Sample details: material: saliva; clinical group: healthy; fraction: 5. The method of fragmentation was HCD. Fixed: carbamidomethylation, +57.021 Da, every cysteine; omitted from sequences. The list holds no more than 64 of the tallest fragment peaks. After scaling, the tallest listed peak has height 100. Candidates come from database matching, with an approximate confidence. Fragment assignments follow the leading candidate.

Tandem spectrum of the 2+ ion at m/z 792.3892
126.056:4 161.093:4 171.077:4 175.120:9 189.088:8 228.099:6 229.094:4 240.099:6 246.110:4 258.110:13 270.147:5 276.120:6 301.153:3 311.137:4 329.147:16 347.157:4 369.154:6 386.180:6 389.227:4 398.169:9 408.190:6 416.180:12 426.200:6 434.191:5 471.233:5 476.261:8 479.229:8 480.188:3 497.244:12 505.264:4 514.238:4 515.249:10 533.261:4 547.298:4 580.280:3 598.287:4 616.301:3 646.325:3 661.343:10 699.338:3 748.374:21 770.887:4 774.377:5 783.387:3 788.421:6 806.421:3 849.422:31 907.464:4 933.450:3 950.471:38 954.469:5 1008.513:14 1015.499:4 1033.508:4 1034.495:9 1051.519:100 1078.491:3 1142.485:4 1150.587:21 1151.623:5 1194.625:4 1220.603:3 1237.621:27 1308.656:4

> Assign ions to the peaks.
175.120  y1 +R
389.227  y3 +GR(+0.98)
476.261  y4 +S
547.298  y5 +A
661.343  y6 +N
748.374  y7 +S
849.422  y8 +T
950.471  y9 +T
1051.519  y10 +T
1150.587  y11 +V
1237.621  y12 +S
1308.656  y13 +A
189.088  b2 +TS
276.120  b3 +S
347.157  b4 +A
434.191  b5 +S
533.261  b6 +V
933.450  y9-17
1033.508  y10-18
1034.495  y10-17
1220.603  y12-17
646.325  y13-17^2+
171.077  b2-18
258.110  b3-18
329.147  b4-18
416.180  b5-18
515.249  b6-18
616.301  b7-18
161.093  a2
505.264  a6
783.387  precursor-18^2+
228.099  int. SSA-18
246.110  int. SSA

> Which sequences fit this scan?
TSSASVTTTSNASGR(+0.98)R
Confidence in the match: 0.98
Also possible: -

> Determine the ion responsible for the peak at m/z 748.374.
You are looking at y7 at m/z 748.374, which corresponds to the last 7 residues (SNASGRR), charge 1+.

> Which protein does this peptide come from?
Keratin, type I cytoskeletal 13 (KRT13, P13646), residues 436 to 451.

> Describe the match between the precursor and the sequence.
Against the calculated m/z of 792.3846, the error is +5.8 ppm.